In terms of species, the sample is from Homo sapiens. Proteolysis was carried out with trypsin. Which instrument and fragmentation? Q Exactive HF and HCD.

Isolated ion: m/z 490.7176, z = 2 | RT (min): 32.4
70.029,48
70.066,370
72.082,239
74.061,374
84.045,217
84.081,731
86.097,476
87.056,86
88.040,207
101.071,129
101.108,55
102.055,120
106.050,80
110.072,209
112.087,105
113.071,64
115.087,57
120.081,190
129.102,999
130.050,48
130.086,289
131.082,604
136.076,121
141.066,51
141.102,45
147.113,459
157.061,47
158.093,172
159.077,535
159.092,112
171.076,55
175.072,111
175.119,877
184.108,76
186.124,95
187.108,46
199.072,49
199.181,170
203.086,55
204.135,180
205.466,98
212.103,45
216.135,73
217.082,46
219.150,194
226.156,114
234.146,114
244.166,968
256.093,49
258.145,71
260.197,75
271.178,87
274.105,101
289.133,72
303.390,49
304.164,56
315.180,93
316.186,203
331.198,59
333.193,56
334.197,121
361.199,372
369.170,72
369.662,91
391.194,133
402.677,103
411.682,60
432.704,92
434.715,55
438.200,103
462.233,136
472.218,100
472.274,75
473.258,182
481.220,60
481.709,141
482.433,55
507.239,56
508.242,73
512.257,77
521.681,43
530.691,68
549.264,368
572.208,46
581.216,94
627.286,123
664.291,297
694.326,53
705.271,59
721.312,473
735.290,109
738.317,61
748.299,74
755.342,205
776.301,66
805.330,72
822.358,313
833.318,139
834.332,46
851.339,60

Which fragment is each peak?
{"y1 +R": 175.12, "y2 +E": 304.16, "y3 +S": 391.19, "y4 +A": 462.23, "y5 +S": 549.26, "y6 +D": 664.29, "y7 +G": 721.31, "y8 +T": 822.36, "y8^2+": 411.68, "b2 +SA": 159.08, "y1-NH3": 158.09, "y8-NH3": 805.33, "y8-H2O^2+": 402.68, "y9-H2O^2+": 438.20, "b2-H2O": 141.07, "a2": 131.08, "precursor-H2O^2+": 481.71, "internal TGD-H2O": 256.09, "internal TGD": 274.11, "immonium T": 74.06, "immonium E-H2O": 84.05, "immonium D": 88.04, "immonium E": 102.06, "immonium R-NH3": 112.09}

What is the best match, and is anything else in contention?
1. SATGDSASER (confident, 99%)

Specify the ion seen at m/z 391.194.
The peak at m/z 391.194 is the ion y3, which here means the last 3 residues (SER), charge 1+.

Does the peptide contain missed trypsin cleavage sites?
There are none.

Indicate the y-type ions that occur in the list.
y1, y2, y3, y4, y5, y6, y7 and y8.

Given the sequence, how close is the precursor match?
By calculation the m/z is 490.7176, which means an error of 0.0 ppm.